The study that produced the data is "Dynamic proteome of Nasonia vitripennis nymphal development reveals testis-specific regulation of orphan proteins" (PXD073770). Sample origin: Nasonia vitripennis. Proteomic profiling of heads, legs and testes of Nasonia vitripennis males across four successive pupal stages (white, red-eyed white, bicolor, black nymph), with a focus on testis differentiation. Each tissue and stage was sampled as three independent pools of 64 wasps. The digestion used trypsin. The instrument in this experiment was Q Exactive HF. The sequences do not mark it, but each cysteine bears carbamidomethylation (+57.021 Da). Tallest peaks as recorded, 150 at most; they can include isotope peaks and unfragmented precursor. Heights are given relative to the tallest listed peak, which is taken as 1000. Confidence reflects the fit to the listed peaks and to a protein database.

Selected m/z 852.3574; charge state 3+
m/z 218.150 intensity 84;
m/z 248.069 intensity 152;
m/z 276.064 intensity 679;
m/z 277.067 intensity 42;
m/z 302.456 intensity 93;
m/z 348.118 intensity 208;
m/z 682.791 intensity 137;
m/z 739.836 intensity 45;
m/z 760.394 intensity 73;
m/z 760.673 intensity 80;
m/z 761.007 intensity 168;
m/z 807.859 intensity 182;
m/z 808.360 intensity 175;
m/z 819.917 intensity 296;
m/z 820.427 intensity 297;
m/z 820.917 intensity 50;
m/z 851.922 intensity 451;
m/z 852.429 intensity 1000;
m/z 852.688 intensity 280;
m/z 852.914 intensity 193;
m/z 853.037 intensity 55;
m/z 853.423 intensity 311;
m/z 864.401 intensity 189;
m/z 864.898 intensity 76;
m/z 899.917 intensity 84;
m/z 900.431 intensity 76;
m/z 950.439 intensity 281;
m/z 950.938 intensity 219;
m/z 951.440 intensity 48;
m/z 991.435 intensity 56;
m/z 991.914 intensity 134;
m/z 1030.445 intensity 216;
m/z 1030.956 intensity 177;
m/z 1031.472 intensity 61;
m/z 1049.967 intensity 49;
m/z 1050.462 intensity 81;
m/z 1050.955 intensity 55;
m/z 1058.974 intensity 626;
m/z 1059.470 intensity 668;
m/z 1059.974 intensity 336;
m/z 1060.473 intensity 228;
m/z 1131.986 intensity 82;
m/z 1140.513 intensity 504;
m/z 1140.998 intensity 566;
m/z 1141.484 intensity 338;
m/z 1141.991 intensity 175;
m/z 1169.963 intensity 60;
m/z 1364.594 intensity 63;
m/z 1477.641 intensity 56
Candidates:
1) DCYGCTALHLACEEDRQEEAK | 0.99
Modified residues: only the fixed ones | Chemical formula: C102H159N31O40S3 | Monoisotopic mass: 2554.0523 Da | Mass error: -0.7 ppm | Intensity explained: 53% | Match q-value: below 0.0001 | Protein: 26S proteasome non-ATPase regulatory subunit 10 (100123841, A0A7M7GCR7) | Protein positions: 175-195 | Taxon: Nasonia vitripennis | Measured neutral mass: 2554.050 Da
Peak assignments:
218.15 → y2
248.07 → a2
276.06 → b2
277.07 → b2 iso1
682.79 → y11++
760.39 → y6
760.67 → y19+++
761.01 → y19+++ iso1
807.86 → y13++
808.36 → y13++ iso1
864.40 → y14++
864.90 → y14++ iso1
899.92 → y15++
950.44 → y16++
950.94 → y16++ iso1
951.44 → y16++ iso2
1030.45 → y17++
1049.97 → y18-H2O++
1050.46 → y18-NH3++
1050.96 → y18-NH3++ iso1
1058.97 → y18++
1059.47 → y18++ iso1
1059.97 → y18++ iso2
1060.47 → y18++ iso3
1131.99 → y19-NH3++
1140.51 → y19++
1364.59 → y11
1477.64 → y12